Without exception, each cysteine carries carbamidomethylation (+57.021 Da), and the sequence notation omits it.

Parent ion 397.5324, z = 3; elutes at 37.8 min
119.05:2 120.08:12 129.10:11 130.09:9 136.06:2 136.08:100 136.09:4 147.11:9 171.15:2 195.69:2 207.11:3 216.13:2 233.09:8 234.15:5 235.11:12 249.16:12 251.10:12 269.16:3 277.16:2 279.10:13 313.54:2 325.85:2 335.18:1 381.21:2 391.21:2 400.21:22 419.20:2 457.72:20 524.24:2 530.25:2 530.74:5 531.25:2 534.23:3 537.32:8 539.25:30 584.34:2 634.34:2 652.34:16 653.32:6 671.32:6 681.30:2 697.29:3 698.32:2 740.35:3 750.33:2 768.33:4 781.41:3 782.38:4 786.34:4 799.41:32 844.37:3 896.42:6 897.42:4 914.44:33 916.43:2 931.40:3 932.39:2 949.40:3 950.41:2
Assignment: IYDFDRFSK
Certainty: confident
Competing matches: none found
Modified residues: none; Chemical formula: C56H79N13O16; Calculated mass: 1189.5768 Da; Share of listed intensity explained: 84%; Bond coverage: 7 of 8; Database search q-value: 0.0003; Observed mass: 1189.575 Da; Cleavage: one end was not made by the enzyme
Matched peaks:
119.05 2 ?
120.08 12 immonium F
129.10 11 y1-18
130.09 9 y1-17
136.06 2 ?
136.08 100 immonium Y
136.09 4 ?
147.11 9 y1
171.15 2 ?
195.69 2 ?
207.11 3 FS-28 internal
216.13 2 y2-18
233.09 8 ?
234.15 5 y2
235.11 12 FS internal
249.16 12 a2
251.10 12 YD-28 internal
269.16 3 y4^2+
277.16 2 b2
279.10 13 YD internal
313.54 2 ?
325.85 2 ?
335.18 1 ?
381.21 2 y3
391.21 2 y6-18^2+
400.21 22 y6^2+
419.20 2 FDR internal
457.72 20 y7^2+
524.24 2 ?
530.25 2 y8-18^2+
530.74 5 y8-17^2+
531.25 2 ?
534.23 3 DFDR internal
537.32 8 y4
539.25 30 b4
584.34 2 ?
634.34 2 y5-18
652.34 16 y5
653.32 6 ?
671.32 6 ?
681.30 2 ?
697.29 3 ?
698.32 2 ?
740.35 3 ?
750.33 2 ?
768.33 4 ?
781.41 3 y6-18
782.38 4 y6-17
786.34 4 ?
799.41 32 y6
844.37 3 ?
896.42 6 y7-18
897.42 4 y7-17
914.44 33 y7
916.43 2 ?
931.40 3 ?
932.39 2 ?
949.40 3 ?
950.41 2 ?

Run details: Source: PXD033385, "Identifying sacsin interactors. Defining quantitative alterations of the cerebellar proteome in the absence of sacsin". Species listed for the study: Homo sapiens and Mus musculus. Recorded for this sample: strain: C57BL/6; material: cerebellum; genotype: Sacs knockout; extract: whole tissue lysate (8 M urea); method: Orbitrap Exploris 480. The peptides come from proteins digested with trypsin. Frag. method: HCD.